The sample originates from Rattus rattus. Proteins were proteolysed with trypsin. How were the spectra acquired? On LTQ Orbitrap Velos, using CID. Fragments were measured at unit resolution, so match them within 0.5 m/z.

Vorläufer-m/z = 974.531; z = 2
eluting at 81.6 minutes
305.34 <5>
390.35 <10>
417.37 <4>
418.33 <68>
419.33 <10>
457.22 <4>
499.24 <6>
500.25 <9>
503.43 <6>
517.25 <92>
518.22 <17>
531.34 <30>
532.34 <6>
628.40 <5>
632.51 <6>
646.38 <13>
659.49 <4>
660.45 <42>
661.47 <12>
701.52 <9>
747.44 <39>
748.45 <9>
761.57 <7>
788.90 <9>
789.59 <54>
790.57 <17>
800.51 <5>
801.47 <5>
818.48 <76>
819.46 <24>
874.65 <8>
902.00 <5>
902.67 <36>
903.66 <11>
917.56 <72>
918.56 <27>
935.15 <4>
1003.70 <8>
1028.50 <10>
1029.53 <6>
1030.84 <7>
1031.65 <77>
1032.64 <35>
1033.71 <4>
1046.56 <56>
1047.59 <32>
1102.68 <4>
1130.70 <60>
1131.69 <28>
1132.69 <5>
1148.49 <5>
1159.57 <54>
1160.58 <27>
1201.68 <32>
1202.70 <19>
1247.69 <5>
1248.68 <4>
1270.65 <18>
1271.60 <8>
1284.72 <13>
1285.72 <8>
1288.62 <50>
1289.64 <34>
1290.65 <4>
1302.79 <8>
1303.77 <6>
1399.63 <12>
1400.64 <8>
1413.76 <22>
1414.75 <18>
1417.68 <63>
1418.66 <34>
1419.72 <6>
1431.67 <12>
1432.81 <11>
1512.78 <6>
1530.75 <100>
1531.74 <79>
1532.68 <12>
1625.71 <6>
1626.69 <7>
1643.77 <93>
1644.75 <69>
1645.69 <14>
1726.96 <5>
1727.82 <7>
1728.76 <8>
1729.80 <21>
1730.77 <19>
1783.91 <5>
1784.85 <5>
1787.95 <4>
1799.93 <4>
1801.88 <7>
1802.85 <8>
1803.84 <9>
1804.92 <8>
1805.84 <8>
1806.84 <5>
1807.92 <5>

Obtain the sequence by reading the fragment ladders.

From precursor m/z 974.531 and charge 2+, the neutral mass comes to 1947.047 Da.

y ladder from the C-terminus, baseline water + proton = 19.018:
y(n) 517.25: +498.23 = a stretch of undetermined residues
y(n) 646.38: +129.13 = E
y(n) 747.44: +101.06 = T
y(n) 818.48: +71.04 = A
y(n) 917.56: +99.08 = V
y(n) 1046.56: +129.00 = E
y(n) 1159.57: +113.01 = L/I
y(n) 1288.62: +129.05 = E
y(n) 1417.68: +129.06 = E
y(n) 1530.75: +113.07 = L/I
What remains between the final y ion and the whole peptide (MH+)? 417.30 = L/I with the terminal +304.21

b series, N-terminal residue first, counted from a proton (1.007):
b1 418.33: +417.32 = L/I with the terminal +304.21
b2 531.34: +113.01 = L/I
b3 660.45: +129.11 = E
b4 789.59: +129.14 = E
b5 902.67: +113.08 = L/I
b6 1031.65: +128.98 = E
b7 1130.70: +99.05 = V
b8 1201.68: +70.98 = A
b9 1302.79: +101.11 = T

Partial sequence: (itraq8)-LLEELEVATE[498.23 Da]. I and L are not distinguished.

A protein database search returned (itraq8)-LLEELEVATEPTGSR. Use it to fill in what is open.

Gap 498.23 -> PTGSR (498.255)
Its calculated mass is 1947.047 Da, and the precursor gives 1947.047.

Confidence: confident
Explained peaks: 390.35 = a1+, 418.33 = b1+, 419.33 = b1+ 13C, 499.24 = y5-H2O+, 500.25 = y5-NH3+, 503.43 = a2+, 517.25 = y5+, 518.22 = y5+ 13C, 531.34 = b2+, 532.34 = b2+ 13C, 628.40 = y6-H2O+, 632.51 = a3+, 646.38 = y6+, 660.45 = b3+, 661.47 = b3+ 13C, 747.44 = y7+, 748.45 = y7+ 13C, 761.57 = a4+, 789.59 = b4+, 790.57 = b4+ 13C, 800.51 = y8-H2O+, 801.47 = y8-NH3+, 818.48 = y8+, 819.46 = y8+ 13C, 874.65 = a5+, 902.67 = b5+, 903.66 = b5+ 13C, 917.56 = y9+, 918.56 = y9+ 13C, 1003.70 = a6+, 1028.50 = y10-H2O+, 1031.65 = b6+, 1032.64 = b6+ 13C, 1046.56 = y10+, 1047.59 = y10+ 13C, 1102.68 = a7+, 1130.70 = b7+, 1131.69 = b7+ 13C, 1159.57 = y11+, 1160.58 = y11+ 13C, 1201.68 = b8+, 1202.70 = b8+ 13C, 1270.65 = y12-H2O+, 1284.72 = b9-H2O+, 1285.72 = b9-H2O+ 13C, 1288.62 = y12+, 1289.64 = y12+ 13C, 1302.79 = b9+, 1303.77 = b9+ 13C, 1399.63 = y13-H2O+, 1413.76 = b10-H2O+, 1414.75 = b10-H2O+ 13C, 1417.68 = y13+, 1418.66 = y13+ 13C, 1512.78 = y14-H2O+, 1530.75 = y14+, 1531.74 = y14+ 13C